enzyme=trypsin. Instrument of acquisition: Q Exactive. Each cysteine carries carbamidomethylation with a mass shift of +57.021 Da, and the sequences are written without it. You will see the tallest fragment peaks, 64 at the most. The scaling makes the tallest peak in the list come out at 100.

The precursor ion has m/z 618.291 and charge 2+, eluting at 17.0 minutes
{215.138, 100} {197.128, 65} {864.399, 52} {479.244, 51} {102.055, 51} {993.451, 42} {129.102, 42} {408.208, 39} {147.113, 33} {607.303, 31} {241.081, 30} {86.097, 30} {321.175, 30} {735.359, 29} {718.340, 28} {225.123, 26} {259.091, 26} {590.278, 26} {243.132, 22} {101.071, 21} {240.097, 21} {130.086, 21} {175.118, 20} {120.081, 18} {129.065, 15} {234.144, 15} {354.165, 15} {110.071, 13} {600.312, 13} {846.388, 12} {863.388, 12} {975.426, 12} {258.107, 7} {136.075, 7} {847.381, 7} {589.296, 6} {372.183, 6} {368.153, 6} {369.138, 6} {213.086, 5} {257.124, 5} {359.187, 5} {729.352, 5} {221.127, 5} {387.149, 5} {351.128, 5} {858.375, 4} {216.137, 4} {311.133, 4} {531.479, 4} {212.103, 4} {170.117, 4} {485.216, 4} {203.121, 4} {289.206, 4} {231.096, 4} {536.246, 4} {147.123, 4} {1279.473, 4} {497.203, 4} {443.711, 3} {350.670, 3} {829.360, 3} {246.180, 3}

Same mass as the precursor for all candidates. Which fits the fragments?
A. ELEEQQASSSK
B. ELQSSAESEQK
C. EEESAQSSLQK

A fits best. Number of matched b and y ions: 10 for A, 3 for B and 2 for C.

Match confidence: 0.99
Peak identities: 147.113 [y1] | 234.144 [y2] | 321.175 [y3] | 408.208 [y4] | 479.244 [y5] | 607.303 [y6] | 735.359 [y7] | 864.399 [y8] | 993.451 [y9] | 243.132 [b2] | 129.102 [y1-18] | 130.086 [y1-17] | 216.137 [y2-18] | 589.296 [y6-18] | 590.278 [y6-17] | 718.340 [y7-17] | 846.388 [y8-18] | 847.381 [y8-17] | 975.426 [y9-18] | 225.123 [b2-18] | 354.165 [b3-18] | 102.055 [a1] | 215.138 [a2] | 231.096 [int. EE-28] | 240.097 [int. EQ-18] | 241.081 [int. EE-18] | 257.124 [int. QQ] | 258.107 [int. EQ] | 259.091 [int. EE] | 369.138 [int. EEQ-18] | 387.149 [int. EEQ] | 86.097 [imm(L/I)] | 101.071 [imm(Q)]